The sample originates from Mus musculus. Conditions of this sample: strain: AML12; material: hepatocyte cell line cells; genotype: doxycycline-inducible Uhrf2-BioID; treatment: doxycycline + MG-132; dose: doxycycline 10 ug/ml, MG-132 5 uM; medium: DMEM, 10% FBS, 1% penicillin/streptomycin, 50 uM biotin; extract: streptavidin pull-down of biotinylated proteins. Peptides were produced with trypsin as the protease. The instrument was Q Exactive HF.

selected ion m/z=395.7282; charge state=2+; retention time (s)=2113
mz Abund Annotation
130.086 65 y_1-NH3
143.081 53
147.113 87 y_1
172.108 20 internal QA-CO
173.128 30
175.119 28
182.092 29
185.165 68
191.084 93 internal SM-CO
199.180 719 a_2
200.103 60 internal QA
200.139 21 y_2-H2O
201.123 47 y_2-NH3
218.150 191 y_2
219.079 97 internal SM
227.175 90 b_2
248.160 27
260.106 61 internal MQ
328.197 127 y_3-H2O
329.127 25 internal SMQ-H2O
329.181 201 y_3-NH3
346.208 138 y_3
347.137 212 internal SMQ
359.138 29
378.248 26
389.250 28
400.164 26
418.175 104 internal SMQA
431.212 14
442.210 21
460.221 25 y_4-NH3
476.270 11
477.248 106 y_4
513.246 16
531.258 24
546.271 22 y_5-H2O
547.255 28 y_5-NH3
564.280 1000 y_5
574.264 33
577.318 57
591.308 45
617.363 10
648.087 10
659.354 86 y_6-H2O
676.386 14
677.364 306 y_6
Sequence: LLSMQAK [99%]
Chemical formula: C34H63N9O10S
Mass error: -0.0 ppm
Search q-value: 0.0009
Precursor neutral mass: 789.442 Da